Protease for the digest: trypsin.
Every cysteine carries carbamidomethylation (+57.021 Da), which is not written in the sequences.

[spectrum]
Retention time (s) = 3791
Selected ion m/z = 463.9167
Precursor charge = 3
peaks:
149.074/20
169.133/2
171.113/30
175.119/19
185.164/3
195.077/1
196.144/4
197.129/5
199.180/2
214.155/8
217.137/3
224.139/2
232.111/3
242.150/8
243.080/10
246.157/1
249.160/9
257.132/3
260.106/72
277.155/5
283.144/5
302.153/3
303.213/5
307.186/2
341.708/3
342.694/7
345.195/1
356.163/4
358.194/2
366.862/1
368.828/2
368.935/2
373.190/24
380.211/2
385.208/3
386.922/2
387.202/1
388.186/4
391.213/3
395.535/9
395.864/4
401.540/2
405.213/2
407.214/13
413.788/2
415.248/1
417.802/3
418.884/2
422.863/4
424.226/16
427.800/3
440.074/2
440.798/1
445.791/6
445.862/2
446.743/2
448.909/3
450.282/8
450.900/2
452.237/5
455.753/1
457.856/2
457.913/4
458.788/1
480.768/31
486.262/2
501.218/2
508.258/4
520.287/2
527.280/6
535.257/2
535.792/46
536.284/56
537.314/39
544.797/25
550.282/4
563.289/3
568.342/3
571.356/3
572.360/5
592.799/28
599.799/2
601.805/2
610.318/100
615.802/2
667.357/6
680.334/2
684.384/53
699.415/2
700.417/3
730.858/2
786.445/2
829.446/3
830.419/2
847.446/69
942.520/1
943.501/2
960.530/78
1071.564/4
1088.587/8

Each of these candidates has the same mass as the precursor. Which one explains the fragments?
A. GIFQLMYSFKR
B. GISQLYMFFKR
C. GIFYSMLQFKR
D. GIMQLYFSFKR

Which one? D, GIMQLYFSFKR. b and y ion matches: 6 for A, 5 for B, 5 for C and 15 for D.

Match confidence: 99%
Fragment ions:
175.119: y1
303.213: y2
450.282: y3
537.314: y4
684.384: y5
342.694: y5++
847.446: y6
424.226: y6++
960.530: y7
480.768: y7++
1088.587: y8
544.797: y8++
610.318: y9++
407.214: y9+++
171.113: b2
302.153: b3
520.287: y4-NH3
667.357: y5-NH3
830.419: y6-NH3
942.520: y7-H2O
943.501: y7-NH3
1071.564: y8-NH3
535.792: y8-H2O++
536.284: y8-NH3++
601.805: y9-NH3++
599.799: b10-NH3++
457.913: precursor-H2O+++
214.155: internal QL-CO
232.111: internal MQ-CO
242.150: internal QL
249.160: internal LY-CO
260.106: internal MQ
277.155: internal LY
373.190: internal IMQ
405.213: internal QLY